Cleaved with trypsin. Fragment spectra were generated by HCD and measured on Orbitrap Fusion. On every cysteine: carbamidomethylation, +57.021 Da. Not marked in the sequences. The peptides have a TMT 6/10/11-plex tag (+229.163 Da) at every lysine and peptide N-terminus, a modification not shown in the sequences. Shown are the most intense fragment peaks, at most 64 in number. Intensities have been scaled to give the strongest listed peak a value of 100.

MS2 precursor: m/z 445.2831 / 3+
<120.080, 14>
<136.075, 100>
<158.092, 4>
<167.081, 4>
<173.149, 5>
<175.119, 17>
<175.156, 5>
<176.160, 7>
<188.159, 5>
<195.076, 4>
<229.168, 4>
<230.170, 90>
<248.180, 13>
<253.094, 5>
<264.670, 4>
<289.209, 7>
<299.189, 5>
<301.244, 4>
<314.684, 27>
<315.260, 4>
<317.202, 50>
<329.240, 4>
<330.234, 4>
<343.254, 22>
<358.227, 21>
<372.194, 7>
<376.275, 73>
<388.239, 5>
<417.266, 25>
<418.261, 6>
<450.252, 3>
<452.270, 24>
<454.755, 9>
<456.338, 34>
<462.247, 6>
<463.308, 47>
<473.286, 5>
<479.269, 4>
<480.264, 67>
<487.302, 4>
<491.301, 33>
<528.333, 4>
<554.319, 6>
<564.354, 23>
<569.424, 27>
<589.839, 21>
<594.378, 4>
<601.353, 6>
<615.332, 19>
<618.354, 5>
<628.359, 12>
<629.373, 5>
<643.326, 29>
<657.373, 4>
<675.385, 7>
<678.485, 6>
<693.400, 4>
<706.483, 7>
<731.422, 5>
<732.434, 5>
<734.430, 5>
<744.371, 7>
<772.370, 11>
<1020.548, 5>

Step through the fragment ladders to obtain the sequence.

The precursor has m/z 445.2831 and charge 3+, which gives a neutral mass of 1332.827 Da.

y series | from C-terminus | start H2O + H+ (19.018):
y1 376.275: +357.257 = K(+229.16)
y2 491.301: +115.026 = D
y3 628.359: +137.058 = H
Between the last y ion and the whole peptide (MH+): 705.48 = a stretch of undetermined residues

Reading the b ions from the N-terminus, with a proton (1.007) as the start:
b1 343.254: +342.247 = L/I with the terminal +229.16
b2 456.338: +113.084 = L/I
b3 569.424: +113.086 = L/I
b4 706.483: +137.059 = H
Remainder from the last b ion to MH+ minus water: 609.34 = a stretch of undetermined residues

Record: peptide LLLHHDK, matched; mass 1332.828 Da, calculated. These steps cannot tell L from I.

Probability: 99%
Peak labels:
tag ion	230.170
y3++	314.684
a1+	315.260
b1+	343.254
y1+	376.275
b2+	456.338
y2+	491.301
b3+	569.424
y3+	628.359
a4+	678.485
b4+	706.483